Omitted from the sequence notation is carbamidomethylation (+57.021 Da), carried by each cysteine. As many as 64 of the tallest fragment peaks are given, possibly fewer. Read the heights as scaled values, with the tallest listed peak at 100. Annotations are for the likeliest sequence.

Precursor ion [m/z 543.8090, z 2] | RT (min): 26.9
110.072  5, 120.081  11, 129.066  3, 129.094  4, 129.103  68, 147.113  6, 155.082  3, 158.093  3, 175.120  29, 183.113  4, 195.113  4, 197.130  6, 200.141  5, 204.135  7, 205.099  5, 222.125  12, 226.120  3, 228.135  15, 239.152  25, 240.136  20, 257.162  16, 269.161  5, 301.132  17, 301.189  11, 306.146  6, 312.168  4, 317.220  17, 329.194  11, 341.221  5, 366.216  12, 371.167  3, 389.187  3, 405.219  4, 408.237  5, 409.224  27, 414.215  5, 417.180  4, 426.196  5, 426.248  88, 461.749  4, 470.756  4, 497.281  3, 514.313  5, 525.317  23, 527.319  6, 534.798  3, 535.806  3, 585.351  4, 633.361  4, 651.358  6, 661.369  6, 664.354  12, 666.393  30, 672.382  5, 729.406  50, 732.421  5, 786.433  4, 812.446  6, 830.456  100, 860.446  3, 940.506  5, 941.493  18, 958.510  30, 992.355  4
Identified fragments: y1 = 175.120, y3 = 329.194, y4 = 426.248, y5 = 525.317, y6 = 672.382, y7 = 729.406, y8 = 830.456, y9 = 958.510, b2 = 257.162, b6 = 661.369, y1-NH3 = 158.093, y3-NH3 = 312.168, y4-H2O = 408.237, y4-NH3 = 409.224, y8-H2O = 812.446, y9-H2O = 940.506, y9-NH3 = 941.493, y9-H2O 2+ = 470.756, b2-H2O = 239.152, b2-NH3 = 240.136, p-H2O 2+ = 534.798, internal PG = 155.082, internal PP = 195.113, internal VP = 197.130, internal GF = 205.099, internal TGF = 306.146, immonium F = 120.081
Peptide matches:
1. KQTGFVPPGR (firm)
PTMs: none; Molecular formula: C49H79N15O13; Precursor error: +4.8 ppm; Explained intensity: 62%; From protein: Exocyst complex component 3 (EXOC3, O60645); Location: 231-240

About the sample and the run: The sample was obtained from Homo sapiens. The proteins underwent trypsin digestion. Fragmentation was done with HCD.